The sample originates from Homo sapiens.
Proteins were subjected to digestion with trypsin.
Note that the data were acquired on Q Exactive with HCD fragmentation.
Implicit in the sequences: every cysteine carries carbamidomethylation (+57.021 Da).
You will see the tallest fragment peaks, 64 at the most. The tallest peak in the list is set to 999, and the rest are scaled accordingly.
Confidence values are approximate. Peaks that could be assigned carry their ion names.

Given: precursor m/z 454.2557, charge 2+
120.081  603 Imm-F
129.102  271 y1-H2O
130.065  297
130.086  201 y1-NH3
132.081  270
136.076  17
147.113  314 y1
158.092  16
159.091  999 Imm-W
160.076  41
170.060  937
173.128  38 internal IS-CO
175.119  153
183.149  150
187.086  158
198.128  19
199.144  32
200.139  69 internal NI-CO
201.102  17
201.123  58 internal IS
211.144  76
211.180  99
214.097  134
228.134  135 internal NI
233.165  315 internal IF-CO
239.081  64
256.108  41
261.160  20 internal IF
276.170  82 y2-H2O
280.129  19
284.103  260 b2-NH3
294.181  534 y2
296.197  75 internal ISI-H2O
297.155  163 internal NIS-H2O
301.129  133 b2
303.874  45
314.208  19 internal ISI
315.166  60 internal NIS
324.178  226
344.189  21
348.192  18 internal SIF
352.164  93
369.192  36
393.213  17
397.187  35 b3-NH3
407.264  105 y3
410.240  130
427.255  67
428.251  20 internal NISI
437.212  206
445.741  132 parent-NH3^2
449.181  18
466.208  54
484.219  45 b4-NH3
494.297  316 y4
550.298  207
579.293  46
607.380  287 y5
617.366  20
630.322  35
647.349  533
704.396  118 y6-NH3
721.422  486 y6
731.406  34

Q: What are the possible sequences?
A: WNISIFK, 0.99

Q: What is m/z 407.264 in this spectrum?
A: Ion: y3. m/z: 407.264. Corresponds to the last 3 residues (IFK), charge 1+.

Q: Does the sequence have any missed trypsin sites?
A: Count: 0.